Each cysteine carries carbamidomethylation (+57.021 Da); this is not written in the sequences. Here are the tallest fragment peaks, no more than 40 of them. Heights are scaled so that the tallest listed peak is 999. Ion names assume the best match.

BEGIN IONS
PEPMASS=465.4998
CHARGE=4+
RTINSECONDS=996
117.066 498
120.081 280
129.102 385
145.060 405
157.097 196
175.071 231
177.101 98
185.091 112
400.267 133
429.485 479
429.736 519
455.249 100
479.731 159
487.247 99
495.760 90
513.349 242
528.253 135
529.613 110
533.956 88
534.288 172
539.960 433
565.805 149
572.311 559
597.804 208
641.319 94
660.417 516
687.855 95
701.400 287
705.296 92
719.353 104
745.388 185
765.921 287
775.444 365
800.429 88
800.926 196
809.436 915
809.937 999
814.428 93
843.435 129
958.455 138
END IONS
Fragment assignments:
400.267,y3
513.349,y4
660.417,y5
775.444,y6
701.400,y11++
765.921,y12++
809.436,y13++
539.960,y13+++
572.311,y14+++
429.485,y14++++
145.060,b2
487.247,b13+++
129.102,y1-H2O
800.429,y13-H2O++
800.926,y13-NH3++
117.066,a2
157.097,int. SP-CO
185.091,int. SP
120.081,Imm-F
429.736,y14++++ isotope
809.937,y13++ isotope
Match: GSPSEVRENKDFIRPK
P(correct): 99%
Alternatives: -
Modifications: none
Molecular formula: C80H131N25O26
Share of listed intensity explained: 76%
Bond coverage: 8 of 15
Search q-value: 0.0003
Protein match: Serine/threonine-protein kinase DCLK1 (DCLK1, O15075)
Protein's organism: Homo sapiens
Observed mass: 1857.970 Da
Stretches of unproven order: G1-S2, V6-K10, R14-K16

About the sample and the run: The origin of the sample is Homo sapiens. Sample details: material: right atrium biopsy; clinical group: mitral valve regurgitation; fraction: 3. Enzyme used for proteolysis: trypsin. The spectra come from Q Exactive, and fragmentation was by HCD.